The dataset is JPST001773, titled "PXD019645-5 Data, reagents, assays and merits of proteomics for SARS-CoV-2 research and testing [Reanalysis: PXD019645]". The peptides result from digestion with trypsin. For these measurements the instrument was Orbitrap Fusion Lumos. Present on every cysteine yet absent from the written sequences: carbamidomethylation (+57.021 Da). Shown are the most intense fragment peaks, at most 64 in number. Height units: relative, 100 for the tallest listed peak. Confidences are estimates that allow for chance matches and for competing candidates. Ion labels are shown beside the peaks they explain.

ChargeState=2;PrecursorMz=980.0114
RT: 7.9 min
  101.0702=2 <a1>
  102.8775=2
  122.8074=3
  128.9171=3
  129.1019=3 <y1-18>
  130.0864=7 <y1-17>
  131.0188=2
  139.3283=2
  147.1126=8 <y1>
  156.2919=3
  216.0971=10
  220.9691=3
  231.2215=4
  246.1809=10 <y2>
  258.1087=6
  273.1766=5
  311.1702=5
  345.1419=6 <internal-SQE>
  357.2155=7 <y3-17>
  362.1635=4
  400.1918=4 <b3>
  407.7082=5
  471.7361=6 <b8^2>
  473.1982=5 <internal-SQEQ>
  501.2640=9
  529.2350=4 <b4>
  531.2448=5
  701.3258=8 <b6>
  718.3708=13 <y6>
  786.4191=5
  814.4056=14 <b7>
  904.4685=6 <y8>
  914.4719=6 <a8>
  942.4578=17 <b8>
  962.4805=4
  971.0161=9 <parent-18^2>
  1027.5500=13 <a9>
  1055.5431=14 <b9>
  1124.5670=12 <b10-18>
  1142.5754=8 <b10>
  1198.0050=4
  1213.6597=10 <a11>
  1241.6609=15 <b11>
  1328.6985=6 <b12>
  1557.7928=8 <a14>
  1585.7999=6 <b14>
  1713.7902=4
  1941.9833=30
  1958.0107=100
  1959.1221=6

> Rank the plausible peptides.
{"QRDETALQLSVSQEQVK": "98%"}